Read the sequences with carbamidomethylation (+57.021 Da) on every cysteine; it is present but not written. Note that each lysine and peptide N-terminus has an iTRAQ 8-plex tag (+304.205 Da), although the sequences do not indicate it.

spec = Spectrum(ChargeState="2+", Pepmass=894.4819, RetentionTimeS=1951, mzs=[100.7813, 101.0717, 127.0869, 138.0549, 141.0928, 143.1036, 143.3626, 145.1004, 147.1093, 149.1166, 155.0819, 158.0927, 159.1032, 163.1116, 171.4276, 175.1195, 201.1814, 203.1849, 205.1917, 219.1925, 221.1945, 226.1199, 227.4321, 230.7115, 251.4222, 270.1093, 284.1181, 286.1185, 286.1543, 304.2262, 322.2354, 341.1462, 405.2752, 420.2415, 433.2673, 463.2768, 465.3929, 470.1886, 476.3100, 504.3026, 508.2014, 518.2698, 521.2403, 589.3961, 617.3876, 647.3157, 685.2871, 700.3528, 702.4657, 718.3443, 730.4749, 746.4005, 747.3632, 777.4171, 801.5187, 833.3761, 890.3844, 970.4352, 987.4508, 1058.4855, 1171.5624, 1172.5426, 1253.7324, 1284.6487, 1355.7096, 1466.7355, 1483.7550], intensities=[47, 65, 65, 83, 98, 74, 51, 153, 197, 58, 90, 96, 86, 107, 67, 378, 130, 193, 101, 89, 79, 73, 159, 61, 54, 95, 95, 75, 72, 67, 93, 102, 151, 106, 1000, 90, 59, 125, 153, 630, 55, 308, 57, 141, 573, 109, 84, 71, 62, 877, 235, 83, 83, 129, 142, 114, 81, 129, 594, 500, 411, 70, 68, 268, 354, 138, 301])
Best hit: QALIAPGDAESQQR (very strong, 99%)
Modified residues: only the fixed ones; Theoretical neutral mass: 1786.9480 Da; Precursor mass error: +0.7 ppm; Bond coverage: 11 of 13; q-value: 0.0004; Organism: Capra hircus
Peak labels: b1 (433.27), y6 (718.34), b2 (504.30), y9 (987.45), b3 (617.39), y10 (1058.49), y11 (1171.56), y1 (175.12), y13 (1355.71), y4 (518.27), y12 (1284.65), b4 (730.47), a2 (476.31), a1 (405.28), b5 (801.52), a3 (589.40), y9-NH3 (970.44), int(PGDAE) (470.19), y7 (833.38), y5 (647.32), int(APGD) (341.15), y1-NH3 (158.09), int(PGD) (270.11), int(PG) (155.08), y8 (890.38), int(APG) (226.12), y2-NH3 (286.15), int(PG-CO) (127.09), imm Q (101.07), y10-NH3^2+ (521.24)

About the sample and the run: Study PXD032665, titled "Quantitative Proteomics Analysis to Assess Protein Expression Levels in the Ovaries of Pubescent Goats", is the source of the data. Sample from Capra hircus. Experimental condition: strain: Anhui white goat; material: ovary; itraq mix: prepubertal and pubertal ovaries. The proteins were cleaved with trypsin. Run on Q Exactive HF.